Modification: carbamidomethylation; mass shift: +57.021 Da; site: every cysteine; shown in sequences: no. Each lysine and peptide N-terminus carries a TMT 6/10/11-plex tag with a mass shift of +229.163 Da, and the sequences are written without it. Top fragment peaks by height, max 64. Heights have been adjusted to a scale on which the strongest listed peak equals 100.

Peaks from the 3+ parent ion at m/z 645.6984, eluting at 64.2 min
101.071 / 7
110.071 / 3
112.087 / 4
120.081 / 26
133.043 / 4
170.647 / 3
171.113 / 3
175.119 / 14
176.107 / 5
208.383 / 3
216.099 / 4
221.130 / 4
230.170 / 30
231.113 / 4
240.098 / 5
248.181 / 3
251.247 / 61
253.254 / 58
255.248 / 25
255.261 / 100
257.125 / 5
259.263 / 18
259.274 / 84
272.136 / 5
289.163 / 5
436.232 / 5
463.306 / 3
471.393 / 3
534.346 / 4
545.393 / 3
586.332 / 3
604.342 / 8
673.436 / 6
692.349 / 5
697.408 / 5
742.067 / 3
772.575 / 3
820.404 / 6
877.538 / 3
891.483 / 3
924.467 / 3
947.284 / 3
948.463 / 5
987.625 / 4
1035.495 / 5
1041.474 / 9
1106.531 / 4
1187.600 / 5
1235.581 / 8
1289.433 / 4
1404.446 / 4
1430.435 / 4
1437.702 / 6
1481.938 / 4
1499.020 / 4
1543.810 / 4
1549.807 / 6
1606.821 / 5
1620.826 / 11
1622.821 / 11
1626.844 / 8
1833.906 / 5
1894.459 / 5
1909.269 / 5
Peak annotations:
175.119	y_1 +R
289.163	y_2 +N
436.232	y_3 +F
692.349	y_5 +QQ
820.404	y_6 +Q
948.463	y_7 +Q
1035.495	y_8 +S
1106.531	y_9 +A
1235.581	y_10 +E
987.625	b_5
272.136	y_2-NH3
101.071	Q immonium
112.087	R-NH3 immonium
120.081	F immonium
230.170	intact tag
Leading candidate: LKEASQQQQFNR
Confidence: 0.90
Mods: only the fixed ones | Chemical formula: C78[13C]8H141N23[15N]2O25 | Precursor error: -0.3 ppm | Backbone bonds with an ion: 9 of 11 | Taxon: Mytilus galloprovincialis | Measured neutral mass: 1934.073 Da

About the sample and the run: In terms of species, the sample is from Mytilus galloprovincialis. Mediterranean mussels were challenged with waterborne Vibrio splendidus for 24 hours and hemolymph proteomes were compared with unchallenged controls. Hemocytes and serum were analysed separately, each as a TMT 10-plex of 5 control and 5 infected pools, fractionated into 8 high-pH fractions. Hemolymph pools centrifuged into hemocytes and serum; urea/thiourea/CHAPS lysis, acetone precipitation, TCEP/IAA, trypsin digestion; TMT-10plex labelling (5 control, 5 infected), high-pH reversed-phase fractionation into 8 fractions; nanoLC-MS/MS on LTQ-Orbitrap Elite. Experimental condition: run type: fraction series; material: hemocytes; tmt mix: 5 control and 5 Vibrio splendidus infected pools; fraction: high pH fraction 6. Proteins were subjected to digestion with trypsin. Instrument used: LTQ Orbitrap Elite.